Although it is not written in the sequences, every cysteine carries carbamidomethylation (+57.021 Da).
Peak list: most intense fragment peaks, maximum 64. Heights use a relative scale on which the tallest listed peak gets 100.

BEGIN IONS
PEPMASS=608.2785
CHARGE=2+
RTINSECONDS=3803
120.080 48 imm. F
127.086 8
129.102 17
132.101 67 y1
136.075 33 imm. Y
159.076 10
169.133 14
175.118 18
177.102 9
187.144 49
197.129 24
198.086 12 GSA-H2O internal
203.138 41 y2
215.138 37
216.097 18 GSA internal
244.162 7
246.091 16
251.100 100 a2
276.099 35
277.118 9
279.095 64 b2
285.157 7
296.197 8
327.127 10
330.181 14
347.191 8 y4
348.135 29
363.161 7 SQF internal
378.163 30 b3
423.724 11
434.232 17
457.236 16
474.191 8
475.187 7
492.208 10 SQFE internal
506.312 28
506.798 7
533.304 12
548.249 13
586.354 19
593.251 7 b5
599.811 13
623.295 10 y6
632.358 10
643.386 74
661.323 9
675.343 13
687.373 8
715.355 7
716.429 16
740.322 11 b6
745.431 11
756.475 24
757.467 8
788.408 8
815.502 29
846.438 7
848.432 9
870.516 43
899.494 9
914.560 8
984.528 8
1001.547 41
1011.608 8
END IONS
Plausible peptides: {"DYVSQFEGSAL": 0.99}
Molecular formula: C54H78N12O20
Error: -2.5 ppm
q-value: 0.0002
Cleavage: one end was not made by the enzyme
Order not fixed by the main ion series: D1-Y2, S4-Q5, G8-S9

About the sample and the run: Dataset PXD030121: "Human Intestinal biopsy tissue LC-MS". Material from Homo sapiens was analysed. Sample details: material: colon biopsy tissue; clinical group: severe ulcerative colitis; treatment: none (no infliximab history). Enzyme: trypsin. MS/MS on Orbitrap Exploris 480, fragmentation by HCD.